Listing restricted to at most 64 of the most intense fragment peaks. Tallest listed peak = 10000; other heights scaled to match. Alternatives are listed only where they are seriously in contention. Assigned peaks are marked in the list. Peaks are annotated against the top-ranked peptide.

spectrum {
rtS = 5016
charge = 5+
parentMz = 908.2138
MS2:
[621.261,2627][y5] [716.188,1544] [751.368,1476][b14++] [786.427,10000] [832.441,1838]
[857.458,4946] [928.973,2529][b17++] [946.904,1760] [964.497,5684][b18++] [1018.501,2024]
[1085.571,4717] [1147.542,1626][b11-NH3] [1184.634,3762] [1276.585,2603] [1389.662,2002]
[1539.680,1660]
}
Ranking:
  GIHKNDKAANDHLSILEAWSDNDTPYLHDDGDNMINMDNK [tentative, 60%]

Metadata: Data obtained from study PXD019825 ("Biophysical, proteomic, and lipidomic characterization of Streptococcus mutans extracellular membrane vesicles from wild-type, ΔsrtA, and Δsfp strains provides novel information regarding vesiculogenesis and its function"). Sample species: Streptococcus mutans serotype C. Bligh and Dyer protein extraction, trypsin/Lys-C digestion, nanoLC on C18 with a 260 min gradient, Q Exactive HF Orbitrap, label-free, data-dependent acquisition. Sample details: material: cytoplasmic membrane; medium: Terleckyj defined medium; genotype: srtA deletion. The proteins were cleaved with trypsin. Instrument for these spectra: Q Exactive HF.